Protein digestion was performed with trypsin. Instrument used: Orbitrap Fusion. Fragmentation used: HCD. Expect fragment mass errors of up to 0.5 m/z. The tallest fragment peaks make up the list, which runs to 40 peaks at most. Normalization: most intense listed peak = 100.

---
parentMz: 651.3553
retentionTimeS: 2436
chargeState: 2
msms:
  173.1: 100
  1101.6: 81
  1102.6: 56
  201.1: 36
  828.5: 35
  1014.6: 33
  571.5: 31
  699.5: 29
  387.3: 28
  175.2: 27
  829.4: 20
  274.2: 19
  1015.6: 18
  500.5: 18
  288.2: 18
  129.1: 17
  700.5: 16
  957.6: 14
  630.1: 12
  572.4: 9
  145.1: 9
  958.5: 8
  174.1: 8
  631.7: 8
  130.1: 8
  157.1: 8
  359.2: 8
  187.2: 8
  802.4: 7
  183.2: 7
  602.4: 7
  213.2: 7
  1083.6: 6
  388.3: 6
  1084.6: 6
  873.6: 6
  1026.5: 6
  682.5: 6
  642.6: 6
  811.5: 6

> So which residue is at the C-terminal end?
R (arginine).

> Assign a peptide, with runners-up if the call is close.
ISVEAATVAGDIR, 0.99

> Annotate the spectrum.
175.2 y1+, 288.2 y2+, 802.4 y8+, 873.6 y9+, 1101.6 y11+, 201.1 b2+, 500.5 b5+, 571.5 b6+, 1014.6 b11+, 157.1 y1-H2O+, 1083.6 y11-H2O+, 183.2 b2-H2O+, 173.1 a2+, 642.6 p-H2O++, 572.4 b6+ 13C, 1015.6 b11+ 13C, 1102.6 y11+ 13C

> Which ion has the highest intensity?
The peak at m/z 173.1 is a2+: the first 2 residues (IS), charge 1+, minus CO.

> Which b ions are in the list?
b2, b5, b6 and b11.

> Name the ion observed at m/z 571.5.
The peak at m/z 571.5 is the ion b6+, which here means the first 6 residues (ISVEAA), charge 1+.

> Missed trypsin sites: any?
Zero.